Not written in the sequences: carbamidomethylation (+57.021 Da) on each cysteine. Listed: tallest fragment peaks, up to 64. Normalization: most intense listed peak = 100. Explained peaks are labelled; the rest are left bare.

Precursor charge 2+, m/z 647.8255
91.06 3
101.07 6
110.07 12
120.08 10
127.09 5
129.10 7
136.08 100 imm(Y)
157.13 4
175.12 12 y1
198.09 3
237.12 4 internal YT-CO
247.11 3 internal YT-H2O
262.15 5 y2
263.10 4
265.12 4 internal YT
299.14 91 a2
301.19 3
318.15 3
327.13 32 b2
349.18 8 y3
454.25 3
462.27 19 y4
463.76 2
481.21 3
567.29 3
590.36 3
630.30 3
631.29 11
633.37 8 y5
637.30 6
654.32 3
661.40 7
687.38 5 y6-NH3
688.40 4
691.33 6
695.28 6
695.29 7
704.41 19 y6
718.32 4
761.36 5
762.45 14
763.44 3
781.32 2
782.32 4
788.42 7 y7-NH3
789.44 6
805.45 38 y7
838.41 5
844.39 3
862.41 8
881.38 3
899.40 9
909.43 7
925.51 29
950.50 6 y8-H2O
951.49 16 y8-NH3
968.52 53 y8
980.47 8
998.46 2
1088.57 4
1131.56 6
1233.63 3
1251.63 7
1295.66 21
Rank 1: YYYTAK[Carbamyl]LSSR [0.90]
Mods: carbamylation on K6 | Elemental formula: C59H87N15O18 | Precursor error: +0.8 ppm | Share of listed intensity explained: 61% | Bond coverage: 8 of 9 | Taxon: Enterobacter cloacae | Stretches of unproven order: none

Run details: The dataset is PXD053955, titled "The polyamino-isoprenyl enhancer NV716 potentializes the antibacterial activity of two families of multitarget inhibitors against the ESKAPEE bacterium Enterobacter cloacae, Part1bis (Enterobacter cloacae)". Species: Enterobacter cloacae. The sample: strain: ATCC 23355; material: cell lysate; extract: streptavidin enrichment of click-labelled proteins. Enzymatic digestion was performed using trypsin. Spectra from Q Exactive Plus. Peaks come from MaxQuant's processed lists, in which most multiply charged fragments are given as 1+.